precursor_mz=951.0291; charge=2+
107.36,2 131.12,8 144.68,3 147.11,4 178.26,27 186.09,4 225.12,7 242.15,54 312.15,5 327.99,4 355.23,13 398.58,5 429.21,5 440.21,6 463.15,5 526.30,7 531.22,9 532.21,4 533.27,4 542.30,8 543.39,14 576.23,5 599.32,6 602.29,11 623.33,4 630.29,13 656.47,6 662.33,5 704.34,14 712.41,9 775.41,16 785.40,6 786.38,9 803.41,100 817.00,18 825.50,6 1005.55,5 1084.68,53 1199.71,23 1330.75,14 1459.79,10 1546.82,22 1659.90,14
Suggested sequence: LQLSEMDPSMLIGILIK [almost certain, 99%]
Elemental formula: C85H149N19O25S2
Monoisotopic mass: 1900.0413 Da
Explained intensity: 45%
Precursor neutral mass: 1900.044 Da
Stretches of unproven order: L1-Q2, P8-L11, G13-I16
What each peak is:
- 147.11: y1+
- 225.12: b2-NH3+
- 242.15: b2+
- 355.23: b3+
- 429.21: int PSML
- 463.15: int SEMD
- 542.30: int PSMLI
- 543.39: y5+
- 599.32: int PSMLIG
- 656.47: y6+
- 1084.68: y10+
- 1199.71: y11+
- 1330.75: y12+
- 1459.79: y13+
- 1546.82: y14+
- 1659.90: y15+

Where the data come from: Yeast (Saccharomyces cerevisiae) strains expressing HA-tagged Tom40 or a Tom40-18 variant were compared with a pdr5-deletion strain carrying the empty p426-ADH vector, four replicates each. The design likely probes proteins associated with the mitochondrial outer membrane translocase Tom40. Digested with trypsin. Peptide fragmentation: HCD.